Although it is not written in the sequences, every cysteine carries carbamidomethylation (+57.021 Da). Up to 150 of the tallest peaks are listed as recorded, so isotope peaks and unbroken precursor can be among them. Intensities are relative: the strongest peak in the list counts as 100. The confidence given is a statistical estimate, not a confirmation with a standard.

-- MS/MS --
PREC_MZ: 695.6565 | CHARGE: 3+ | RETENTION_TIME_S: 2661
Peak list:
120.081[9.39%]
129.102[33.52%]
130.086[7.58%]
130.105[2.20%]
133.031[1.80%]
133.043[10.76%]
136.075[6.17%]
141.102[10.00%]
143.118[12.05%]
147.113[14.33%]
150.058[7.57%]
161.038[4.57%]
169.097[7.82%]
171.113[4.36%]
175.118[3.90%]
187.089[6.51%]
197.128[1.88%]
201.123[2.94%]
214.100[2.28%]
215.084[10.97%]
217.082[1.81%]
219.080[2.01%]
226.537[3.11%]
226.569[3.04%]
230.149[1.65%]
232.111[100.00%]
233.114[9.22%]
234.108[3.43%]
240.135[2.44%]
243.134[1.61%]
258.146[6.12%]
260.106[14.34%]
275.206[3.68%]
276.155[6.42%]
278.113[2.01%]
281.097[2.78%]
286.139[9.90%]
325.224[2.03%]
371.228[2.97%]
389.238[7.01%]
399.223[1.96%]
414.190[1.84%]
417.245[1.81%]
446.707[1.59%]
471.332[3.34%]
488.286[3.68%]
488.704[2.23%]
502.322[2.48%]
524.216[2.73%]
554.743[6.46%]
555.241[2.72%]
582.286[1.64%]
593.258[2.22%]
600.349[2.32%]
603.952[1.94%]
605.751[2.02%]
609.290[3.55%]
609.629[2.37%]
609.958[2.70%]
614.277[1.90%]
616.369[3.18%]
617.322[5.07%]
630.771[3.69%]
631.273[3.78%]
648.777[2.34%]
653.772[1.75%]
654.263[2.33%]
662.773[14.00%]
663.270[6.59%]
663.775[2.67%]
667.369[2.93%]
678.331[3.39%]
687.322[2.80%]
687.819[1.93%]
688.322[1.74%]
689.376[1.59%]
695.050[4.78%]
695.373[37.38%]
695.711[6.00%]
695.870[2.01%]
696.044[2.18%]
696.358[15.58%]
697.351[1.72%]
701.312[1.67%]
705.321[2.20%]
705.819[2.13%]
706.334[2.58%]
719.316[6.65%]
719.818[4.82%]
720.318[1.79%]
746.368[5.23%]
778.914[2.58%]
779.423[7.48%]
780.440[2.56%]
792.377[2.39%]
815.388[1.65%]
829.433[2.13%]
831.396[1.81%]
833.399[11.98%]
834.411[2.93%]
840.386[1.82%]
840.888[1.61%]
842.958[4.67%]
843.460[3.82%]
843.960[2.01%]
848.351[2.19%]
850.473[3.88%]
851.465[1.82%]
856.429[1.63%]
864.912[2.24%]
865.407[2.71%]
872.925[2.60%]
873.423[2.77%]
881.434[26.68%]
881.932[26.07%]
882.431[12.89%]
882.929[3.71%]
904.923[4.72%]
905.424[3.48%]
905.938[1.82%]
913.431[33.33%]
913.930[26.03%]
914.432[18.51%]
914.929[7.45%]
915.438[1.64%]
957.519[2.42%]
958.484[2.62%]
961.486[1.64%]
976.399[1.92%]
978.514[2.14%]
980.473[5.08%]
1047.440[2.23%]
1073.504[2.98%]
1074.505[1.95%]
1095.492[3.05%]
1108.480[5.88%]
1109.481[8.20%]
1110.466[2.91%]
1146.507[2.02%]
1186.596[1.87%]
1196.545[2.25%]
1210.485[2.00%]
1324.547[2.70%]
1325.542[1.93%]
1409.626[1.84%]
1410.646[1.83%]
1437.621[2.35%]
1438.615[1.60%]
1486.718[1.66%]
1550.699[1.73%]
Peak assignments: 147.11 [y1 +K]; 276.16 [y2 +E]; 389.24 [y3 +L]; 502.32 [y4 +I]; 616.37 [y5 +N]; 779.42 [y6 +Y]; 850.47 [y7 +A]; 978.51 [y8 +Q]; 864.91 [y14++]; 913.43 [y15++ +P]; 609.29 [y15+++]; 260.11 [b2 +CV]; 653.77 [b11++]; 129.10 [y1-H2O]; 130.09 [y1-NH3]; 258.15 [y2-H2O]; 371.23 [y3-H2O]; 961.49 [y8-NH3]; 881.43 [y15-CH4SO++]; 904.92 [y15-NH3++]; 133.04 [a1]; 232.11 [a2]; 414.19 [int(PCR)]; 136.08 [immonium Y]; 130.11 [y1-H2O isotope]; 233.11 [a2 isotope]; 609.63 [y15+++ isotope]; 609.96 [y15+++ 2nd isotope]; 865.41 [y14++ isotope]; 881.93 [y15-CH4SO++ isotope]; 882.43 [y15-CH4SO++ 2nd isotope]; 882.93 [y15-CH4SO++ 3rd isotope]; 905.42 [y15-NH3++ isotope]; 913.93 [y15++ isotope]; 914.43 [y15++ 2nd isotope]; 914.93 [y15++ 3rd isotope]
Best match: CVPCREGTM[Oxidation]QAYNILEK
Confidence in the match: high
Runners-up: nothing close
Chemical formula: C86H141N25O29S3
Monoisotopic mass: 2083.9489 Da
Precursor mass error: -0.6 ppm
Intensity explained: 49%
Bonds covered: 10 of 16
Measured neutral mass: 2083.948 Da
Probable co-eluting peptide: FGHNHLGETDFSEEAIER (3+), giving 175.12 [y1]; 417.25 [y3]; 488.29 [y4]; 593.26 [b5]; 617.32 [y5]; 746.37 [y6]; 833.40 [y7]; 980.47 [y8]; 1095.49 [y9]; 1108.48 [b10]; 1196.55 [y10]

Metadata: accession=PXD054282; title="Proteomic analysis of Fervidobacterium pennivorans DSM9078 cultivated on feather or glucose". The sample was prepared from Fervidobacterium pennivorans DSM 9078. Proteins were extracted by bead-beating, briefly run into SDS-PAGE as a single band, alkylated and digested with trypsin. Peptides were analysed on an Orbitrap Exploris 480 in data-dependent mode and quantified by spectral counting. Experimental condition: strain: DSM 9078; genome: CP003260. Digestion of the proteins employed trypsin. For these measurements the instrument was Orbitrap Exploris 480.